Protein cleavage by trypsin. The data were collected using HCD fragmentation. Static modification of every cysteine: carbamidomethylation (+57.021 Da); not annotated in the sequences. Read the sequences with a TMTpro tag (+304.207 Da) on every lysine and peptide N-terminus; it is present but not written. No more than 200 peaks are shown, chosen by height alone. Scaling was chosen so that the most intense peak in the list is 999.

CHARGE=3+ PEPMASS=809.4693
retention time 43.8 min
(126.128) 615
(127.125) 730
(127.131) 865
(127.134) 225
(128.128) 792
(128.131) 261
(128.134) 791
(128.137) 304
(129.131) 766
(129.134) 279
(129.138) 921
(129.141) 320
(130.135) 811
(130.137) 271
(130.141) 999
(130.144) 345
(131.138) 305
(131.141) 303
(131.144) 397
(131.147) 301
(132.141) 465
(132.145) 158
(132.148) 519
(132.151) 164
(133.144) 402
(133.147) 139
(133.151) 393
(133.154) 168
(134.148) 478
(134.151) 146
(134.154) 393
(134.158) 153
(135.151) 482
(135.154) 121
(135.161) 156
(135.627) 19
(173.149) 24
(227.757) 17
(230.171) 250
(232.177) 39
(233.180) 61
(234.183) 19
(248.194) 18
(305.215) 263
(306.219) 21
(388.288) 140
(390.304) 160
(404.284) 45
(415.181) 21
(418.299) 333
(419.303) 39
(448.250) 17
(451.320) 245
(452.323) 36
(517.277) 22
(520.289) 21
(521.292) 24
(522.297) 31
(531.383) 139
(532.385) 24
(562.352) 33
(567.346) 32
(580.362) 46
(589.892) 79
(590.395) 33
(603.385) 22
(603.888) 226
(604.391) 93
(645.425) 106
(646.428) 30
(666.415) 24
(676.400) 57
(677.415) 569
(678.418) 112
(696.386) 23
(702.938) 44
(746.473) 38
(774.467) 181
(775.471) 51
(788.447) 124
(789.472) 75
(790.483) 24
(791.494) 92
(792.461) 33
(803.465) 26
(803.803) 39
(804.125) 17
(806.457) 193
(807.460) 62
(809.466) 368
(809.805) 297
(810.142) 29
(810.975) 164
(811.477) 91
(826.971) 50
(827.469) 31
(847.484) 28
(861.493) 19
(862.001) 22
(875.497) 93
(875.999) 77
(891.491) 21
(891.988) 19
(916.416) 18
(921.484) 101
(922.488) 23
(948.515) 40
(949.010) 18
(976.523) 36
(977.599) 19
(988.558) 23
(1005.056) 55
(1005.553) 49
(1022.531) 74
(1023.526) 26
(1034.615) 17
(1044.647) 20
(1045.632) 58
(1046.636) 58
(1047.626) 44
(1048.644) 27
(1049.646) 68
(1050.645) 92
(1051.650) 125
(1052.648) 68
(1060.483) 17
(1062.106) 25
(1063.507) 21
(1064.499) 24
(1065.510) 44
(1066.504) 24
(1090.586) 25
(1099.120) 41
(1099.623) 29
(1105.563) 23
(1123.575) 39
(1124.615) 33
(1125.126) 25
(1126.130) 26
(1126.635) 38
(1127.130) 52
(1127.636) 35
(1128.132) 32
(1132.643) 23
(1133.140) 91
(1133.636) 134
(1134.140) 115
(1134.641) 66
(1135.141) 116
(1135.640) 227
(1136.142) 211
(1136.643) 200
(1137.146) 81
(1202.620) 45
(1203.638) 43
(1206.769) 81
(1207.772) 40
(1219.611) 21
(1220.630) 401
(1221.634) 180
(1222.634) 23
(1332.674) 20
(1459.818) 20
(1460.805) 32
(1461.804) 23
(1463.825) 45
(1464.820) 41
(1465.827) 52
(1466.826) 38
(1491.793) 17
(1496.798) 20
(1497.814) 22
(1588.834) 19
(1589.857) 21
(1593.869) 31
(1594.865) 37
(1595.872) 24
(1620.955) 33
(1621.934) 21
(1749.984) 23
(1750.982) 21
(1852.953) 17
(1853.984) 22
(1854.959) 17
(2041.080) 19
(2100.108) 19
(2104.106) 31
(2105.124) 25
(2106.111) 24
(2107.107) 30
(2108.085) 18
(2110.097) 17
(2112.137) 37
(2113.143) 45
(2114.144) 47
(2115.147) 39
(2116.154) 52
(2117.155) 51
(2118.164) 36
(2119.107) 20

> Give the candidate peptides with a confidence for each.
1) ILNEKPTTDEPEK [almost certain]

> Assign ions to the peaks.
126.128 is reporter | 127.125 is reporter | 127.131 is reporter | 127.134 is reporter | 128.128 is reporter | 128.131 is reporter | 128.134 is reporter | 128.137 is reporter | 129.131 is reporter | 129.134 is reporter | 129.138 is reporter | 129.141 is reporter | 130.135 is reporter | 130.137 is reporter | 130.141 is reporter | 130.144 is reporter | 131.138 is reporter | 131.141 is reporter | 131.144 is reporter | 131.147 is reporter | 132.141 is reporter | 132.145 is reporter | 132.148 is reporter | 132.151 is reporter | 133.144 is reporter | 133.147 is reporter | 133.151 is reporter | 133.154 is reporter | 134.148 is reporter | 134.151 is reporter | 134.154 is reporter | 134.158 is reporter | 135.151 is reporter | 135.154 is reporter | 135.161 is reporter | 305.215 is tag ion | 306.219 is tag ion iso1 | 390.304 is a1 | 415.181 is int PTTD | 418.299 is b1 | 419.303 is b1 iso1 | 451.320 is y1 | 452.323 is y1 iso1 | 531.383 is b2 | 532.385 is b2 iso1 | 562.352 is y2-H2O | 580.362 is y2 | 603.888 is b5(2+) | 604.391 is b5(2+) iso1 | 645.425 is b3 | 646.428 is b3 iso1 | 677.415 is y3 | 678.418 is y3 iso1 | 702.938 is b7(2+) | 746.473 is a4 | 774.467 is b4 | 775.471 is b4 iso1 | 788.447 is y4-H2O | 803.465 is p-H2O(3+) | 803.803 is p-H2O(3+) iso1 | 806.457 is y4 | 807.460 is y4 iso1 | 809.466 is p(3+) | 809.805 is p(3+) iso1 | 810.142 is p(3+) iso2 | 826.971 is y9(2+) | 827.469 is y9(2+) iso1 | 875.497 is b10(2+) | 875.999 is b10(2+) iso1 | 891.491 is y10(2+) | 891.988 is y10(2+) iso1 | 921.484 is y5 | 922.488 is y5 iso1 | 948.515 is y11(2+) | 949.010 is y11(2+) iso1 | 1005.056 is y12(2+) | 1005.553 is y12(2+) iso1 | 1022.531 is y6 | 1023.526 is y6 iso1 | 1105.563 is y7-H2O | 1123.575 is y7 | 1202.620 is y8-H2O | 1206.769 is b5 | 1207.772 is b5 iso1 | 1220.630 is y8 | 1221.634 is y8 iso1 | 1222.634 is y8 iso2 | 1620.955 is b9 | 1749.984 is b10 | 1750.982 is b10 iso1

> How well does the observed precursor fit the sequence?
Theory gives m/z 809.4701; the error is then -1.0 ppm.